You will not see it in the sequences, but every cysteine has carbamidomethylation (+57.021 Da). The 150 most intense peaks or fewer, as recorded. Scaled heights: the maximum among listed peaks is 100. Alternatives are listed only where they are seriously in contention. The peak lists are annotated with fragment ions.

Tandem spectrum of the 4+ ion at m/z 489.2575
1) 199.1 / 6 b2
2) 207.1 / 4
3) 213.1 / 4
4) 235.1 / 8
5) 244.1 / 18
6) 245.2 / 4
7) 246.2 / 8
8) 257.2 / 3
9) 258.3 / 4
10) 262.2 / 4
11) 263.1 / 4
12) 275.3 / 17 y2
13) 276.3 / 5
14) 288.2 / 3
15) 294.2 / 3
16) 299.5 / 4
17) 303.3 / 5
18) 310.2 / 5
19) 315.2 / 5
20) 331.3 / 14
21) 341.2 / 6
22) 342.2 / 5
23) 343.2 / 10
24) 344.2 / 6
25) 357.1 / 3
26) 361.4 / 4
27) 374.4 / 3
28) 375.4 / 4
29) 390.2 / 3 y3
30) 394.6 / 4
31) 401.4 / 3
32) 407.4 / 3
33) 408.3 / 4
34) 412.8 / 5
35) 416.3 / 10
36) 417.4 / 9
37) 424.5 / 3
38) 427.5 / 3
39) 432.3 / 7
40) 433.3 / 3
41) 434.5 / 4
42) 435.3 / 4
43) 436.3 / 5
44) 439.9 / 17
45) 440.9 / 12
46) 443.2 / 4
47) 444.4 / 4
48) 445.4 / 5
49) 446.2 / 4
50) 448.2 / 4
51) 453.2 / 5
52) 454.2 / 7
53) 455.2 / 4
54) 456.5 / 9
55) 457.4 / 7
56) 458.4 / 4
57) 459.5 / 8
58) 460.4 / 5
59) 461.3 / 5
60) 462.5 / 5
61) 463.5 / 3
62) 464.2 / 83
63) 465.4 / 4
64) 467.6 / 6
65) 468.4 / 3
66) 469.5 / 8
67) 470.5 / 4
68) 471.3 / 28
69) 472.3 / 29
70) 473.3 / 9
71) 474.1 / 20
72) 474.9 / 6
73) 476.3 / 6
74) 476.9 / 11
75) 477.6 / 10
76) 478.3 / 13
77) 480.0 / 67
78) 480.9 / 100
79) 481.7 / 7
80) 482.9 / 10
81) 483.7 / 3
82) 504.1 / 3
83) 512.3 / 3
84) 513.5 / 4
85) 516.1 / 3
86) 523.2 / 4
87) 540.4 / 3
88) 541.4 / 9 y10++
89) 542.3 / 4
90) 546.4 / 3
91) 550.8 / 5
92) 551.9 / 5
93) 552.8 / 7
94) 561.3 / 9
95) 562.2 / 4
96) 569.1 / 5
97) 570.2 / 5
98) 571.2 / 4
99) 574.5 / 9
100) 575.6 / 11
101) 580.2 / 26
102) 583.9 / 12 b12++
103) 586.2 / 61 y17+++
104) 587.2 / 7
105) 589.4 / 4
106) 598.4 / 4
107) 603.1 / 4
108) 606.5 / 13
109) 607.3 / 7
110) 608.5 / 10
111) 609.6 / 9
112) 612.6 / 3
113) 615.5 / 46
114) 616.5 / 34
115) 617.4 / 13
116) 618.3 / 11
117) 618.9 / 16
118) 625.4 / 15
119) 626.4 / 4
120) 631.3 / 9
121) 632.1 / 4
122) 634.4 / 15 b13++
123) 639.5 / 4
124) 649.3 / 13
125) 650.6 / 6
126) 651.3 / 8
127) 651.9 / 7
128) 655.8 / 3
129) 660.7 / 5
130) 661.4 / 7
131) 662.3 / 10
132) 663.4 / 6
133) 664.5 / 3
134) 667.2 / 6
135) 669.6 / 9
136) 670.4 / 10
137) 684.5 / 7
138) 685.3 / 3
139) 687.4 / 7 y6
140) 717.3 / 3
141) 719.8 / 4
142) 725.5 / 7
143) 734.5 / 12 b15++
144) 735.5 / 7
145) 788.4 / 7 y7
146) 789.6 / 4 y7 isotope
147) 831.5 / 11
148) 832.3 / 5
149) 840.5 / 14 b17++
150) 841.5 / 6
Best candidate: TPTSEASAKPPVTAEPDKK
Posterior probability: 99%
Monoisotopic mass: 1953.0055 Da
Precursor mass error: -2.3 ppm
Share of listed intensity explained: 12%
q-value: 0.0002
Observed mass: 1953.001 Da
Order not shown by the fragments: T1-P2, T3-K9, P10-V12, A14-E15

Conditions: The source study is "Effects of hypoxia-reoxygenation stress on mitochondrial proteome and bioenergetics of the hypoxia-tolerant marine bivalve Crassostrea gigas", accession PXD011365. In terms of species, the sample is from Magallana gigas. Conditions of this sample: material: gill mitochondria; extract: phosphoprotein-enriched mitochondrial proteins. The digestion used trypsin. MS2 resolution: low (0.5 m/z tolerance).